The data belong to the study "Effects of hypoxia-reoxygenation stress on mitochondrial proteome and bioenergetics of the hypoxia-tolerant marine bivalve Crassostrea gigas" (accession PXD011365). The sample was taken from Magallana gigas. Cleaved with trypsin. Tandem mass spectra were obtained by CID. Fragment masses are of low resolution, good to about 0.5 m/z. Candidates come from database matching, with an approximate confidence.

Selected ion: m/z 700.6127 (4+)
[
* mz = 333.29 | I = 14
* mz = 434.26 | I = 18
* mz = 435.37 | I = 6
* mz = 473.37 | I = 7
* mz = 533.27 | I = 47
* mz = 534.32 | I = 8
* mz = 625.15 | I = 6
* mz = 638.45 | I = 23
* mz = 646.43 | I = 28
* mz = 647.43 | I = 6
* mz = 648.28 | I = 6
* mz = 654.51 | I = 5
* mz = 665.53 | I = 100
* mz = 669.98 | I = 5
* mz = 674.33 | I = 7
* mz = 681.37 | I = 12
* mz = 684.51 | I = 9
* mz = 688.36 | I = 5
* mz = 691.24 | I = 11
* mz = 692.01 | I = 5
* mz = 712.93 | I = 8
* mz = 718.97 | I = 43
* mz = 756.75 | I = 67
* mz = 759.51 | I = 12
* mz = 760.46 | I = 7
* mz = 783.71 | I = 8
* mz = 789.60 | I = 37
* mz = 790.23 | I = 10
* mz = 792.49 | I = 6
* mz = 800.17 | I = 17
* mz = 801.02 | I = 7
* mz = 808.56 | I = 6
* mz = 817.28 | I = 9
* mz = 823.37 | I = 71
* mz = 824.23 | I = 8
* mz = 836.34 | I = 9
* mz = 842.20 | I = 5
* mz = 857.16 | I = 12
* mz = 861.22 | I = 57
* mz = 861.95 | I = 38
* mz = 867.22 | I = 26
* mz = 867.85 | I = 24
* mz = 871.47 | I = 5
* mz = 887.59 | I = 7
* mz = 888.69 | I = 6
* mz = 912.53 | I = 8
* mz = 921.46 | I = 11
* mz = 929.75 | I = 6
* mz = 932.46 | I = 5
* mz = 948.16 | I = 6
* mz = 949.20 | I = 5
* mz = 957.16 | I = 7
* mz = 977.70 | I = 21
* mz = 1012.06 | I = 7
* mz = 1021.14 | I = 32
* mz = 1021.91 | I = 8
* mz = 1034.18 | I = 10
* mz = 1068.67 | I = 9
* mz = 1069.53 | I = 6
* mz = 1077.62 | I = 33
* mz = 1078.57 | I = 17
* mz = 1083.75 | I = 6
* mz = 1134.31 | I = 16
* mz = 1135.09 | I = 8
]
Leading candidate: SIGGSPGEVIC(cam)QVAKDENAQLIVTGTR - 90%
Chemical formula: C117H199N35O42S; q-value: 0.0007; Neutral mass: 2798.422 Da; Stretches of unproven order: S1-I2, G3-N18, G25-R27
Peak assignments: 333.29 y3; 434.26 y4; 435.37 y4 isotope; 533.27 y5; 534.32 y5 isotope; 646.43 y6; 647.43 y6 isotope; 759.51 y7; 760.46 y7 isotope; 800.17 b16++ or y22+++; 867.22 y25+++; 887.59 y8; 921.46 b18++; 957.16 b19++; 1012.06 b20-H2O++; 1021.14 b20++; 1068.67 b21-H2O++; 1077.62 b21++; 1134.31 b22++